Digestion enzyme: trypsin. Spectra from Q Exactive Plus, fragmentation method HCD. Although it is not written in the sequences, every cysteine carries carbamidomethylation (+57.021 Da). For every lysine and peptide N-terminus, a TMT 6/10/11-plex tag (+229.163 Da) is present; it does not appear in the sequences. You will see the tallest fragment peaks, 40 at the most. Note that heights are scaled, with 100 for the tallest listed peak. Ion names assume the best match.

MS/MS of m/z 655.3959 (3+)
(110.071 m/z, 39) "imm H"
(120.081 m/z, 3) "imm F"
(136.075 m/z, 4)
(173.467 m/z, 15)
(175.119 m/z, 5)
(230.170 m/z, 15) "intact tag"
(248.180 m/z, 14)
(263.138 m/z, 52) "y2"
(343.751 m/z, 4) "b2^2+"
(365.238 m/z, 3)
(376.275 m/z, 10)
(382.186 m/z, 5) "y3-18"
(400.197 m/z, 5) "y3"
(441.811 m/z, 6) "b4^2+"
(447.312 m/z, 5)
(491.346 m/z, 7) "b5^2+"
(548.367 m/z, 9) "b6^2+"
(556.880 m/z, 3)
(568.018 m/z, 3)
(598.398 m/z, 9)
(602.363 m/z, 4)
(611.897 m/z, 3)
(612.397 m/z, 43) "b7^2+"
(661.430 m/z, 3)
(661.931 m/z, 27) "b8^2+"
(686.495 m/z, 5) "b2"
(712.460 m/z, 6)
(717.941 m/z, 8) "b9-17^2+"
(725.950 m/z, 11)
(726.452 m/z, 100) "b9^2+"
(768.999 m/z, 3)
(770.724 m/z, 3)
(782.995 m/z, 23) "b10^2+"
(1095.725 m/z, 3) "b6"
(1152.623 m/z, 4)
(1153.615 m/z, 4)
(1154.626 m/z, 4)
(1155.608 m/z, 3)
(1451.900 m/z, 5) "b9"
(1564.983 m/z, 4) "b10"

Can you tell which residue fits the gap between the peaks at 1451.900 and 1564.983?
Observed 113.083, residue mass 113.084, matched to leucine or isoleucine (L/I).

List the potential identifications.
* VKPVVNQVEIHPF, very strong, 99%

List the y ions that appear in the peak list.
y2 and y3.